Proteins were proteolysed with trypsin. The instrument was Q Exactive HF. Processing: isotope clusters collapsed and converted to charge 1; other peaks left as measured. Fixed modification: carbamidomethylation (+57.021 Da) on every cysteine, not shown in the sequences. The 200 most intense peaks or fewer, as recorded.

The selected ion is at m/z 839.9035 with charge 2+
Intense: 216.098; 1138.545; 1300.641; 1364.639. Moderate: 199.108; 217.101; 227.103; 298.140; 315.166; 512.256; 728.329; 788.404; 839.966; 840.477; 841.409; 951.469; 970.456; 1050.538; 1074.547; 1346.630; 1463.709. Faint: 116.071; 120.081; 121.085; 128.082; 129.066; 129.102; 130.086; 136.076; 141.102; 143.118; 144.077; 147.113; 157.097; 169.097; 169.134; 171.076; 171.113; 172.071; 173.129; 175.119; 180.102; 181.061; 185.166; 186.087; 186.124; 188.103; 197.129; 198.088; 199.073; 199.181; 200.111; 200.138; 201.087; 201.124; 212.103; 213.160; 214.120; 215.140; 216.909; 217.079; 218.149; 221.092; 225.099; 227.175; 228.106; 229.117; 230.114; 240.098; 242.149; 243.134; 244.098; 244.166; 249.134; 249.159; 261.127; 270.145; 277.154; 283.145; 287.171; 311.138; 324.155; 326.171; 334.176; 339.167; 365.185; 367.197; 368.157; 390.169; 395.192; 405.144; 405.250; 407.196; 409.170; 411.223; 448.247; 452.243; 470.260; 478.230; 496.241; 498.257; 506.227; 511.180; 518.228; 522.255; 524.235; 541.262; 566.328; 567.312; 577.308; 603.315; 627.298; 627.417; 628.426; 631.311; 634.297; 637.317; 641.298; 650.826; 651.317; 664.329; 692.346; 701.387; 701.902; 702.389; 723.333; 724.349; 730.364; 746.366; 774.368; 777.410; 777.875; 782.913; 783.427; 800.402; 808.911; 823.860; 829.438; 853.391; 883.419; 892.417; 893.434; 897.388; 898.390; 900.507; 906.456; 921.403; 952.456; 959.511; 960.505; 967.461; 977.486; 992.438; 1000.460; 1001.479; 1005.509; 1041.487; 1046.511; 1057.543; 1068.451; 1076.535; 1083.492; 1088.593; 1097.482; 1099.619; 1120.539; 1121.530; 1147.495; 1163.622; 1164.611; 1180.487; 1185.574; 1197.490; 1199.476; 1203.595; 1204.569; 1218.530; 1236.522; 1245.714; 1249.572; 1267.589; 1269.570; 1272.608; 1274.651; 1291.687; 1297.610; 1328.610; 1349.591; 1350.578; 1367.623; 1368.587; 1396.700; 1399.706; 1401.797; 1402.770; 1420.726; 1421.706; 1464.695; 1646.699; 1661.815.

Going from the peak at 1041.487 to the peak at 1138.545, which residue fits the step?
Spacing 97.058 -> proline (P), residue mass 97.053.

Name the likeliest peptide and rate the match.
TNVPEPAELSEFM[+15.9949]AK (prob. 99%)

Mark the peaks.
147.113 (y1); 218.149 (y2); 365.185 (y3); 512.256 (y4); 641.298 (y5); 728.329 (y6); 970.456 (y8); 1041.487 (y9); 1138.545 (y10); 1267.589 (y11); 634.297 (y11^2+); 1364.639 (y12); 1463.709 (y13); 216.098 (b2); 315.166 (b3); 541.262 (b5); 129.102 (y1-H2O); 130.086 (y1-NH3); 200.138 (y2-H2O); 201.124 (y2-NH3); 664.329 (y6-CH4SO); 777.410 (y7-CH4SO); 906.456 (y8-CH4SO); 1074.547 (y10-CH4SO); 1120.539 (y10-H2O); 1203.595 (y11-CH4SO); 1249.572 (y11-H2O); 1300.641 (y12-CH4SO); 1346.630 (y12-H2O); 1399.706 (y13-CH4SO); 198.088 (b2-H2O); 199.073 (b2-NH3); 298.140 (b3-NH3); 395.192 (b4-NH3); 524.235 (b5-NH3); 188.103 (a2); 287.171 (a3); 141.102 (internal-PA-CO); 169.097 (internal-PA); 169.134 (internal-VP-CO); 186.124 (internal-NV-CO); 197.129 (internal-VP); 199.108 (internal-PE-CO); 201.087 (internal-AE); 214.120 (internal-NV); 215.140 (internal-EL-CO); 227.103 (internal-PE); 243.134 (internal-EL); 324.155 (internal-PEP); 326.171 (internal-VPE); 411.223 (internal-PAEL); 498.257 (internal-PAELS); 627.298 (internal-PAELSE); 637.317 (internal-PEPAEL); 120.081 (F immonium); 121.085 (F immonium iso1); 200.111 (internal-PE-CO iso1); 217.101 (b2 iso1); 228.106 (internal-PE iso1)